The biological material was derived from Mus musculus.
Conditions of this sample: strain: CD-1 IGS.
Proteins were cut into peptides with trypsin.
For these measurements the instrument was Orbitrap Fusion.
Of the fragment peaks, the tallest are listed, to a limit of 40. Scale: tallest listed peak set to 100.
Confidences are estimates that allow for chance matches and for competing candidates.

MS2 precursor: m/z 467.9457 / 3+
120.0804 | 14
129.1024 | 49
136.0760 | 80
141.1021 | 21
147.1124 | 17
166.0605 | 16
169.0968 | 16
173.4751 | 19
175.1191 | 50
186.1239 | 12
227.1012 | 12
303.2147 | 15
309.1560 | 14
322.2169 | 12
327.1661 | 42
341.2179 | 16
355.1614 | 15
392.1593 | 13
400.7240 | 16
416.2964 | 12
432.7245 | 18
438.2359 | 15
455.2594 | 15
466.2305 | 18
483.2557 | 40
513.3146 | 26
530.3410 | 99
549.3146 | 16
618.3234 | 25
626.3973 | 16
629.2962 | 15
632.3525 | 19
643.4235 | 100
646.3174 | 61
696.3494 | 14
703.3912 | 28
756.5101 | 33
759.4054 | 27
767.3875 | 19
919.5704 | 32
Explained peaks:
y(1)	147.1124
y(5)	530.3410
y(6)	643.4235
y(6)^2+	322.2169
y(7)	756.5101
b(5)	646.3174
b(6)	759.4054
y(1)-H2O	129.1024
y(5)-NH3	513.3146
y(6)-NH3	626.3973
b(5)-NH3	629.2962
a(5)	618.3234
Ranked matches:
1. KTWTELLAGRVK, 90%
Modifications: none; Formula: C64H108N18O17; Error: +0.9 ppm; Backbone bonds with an ion: 4 of 11; Organism: Mus musculus; Precursor neutral mass: 1400.815 Da; Order not fixed by the main ion series: K1-E5, A8-V11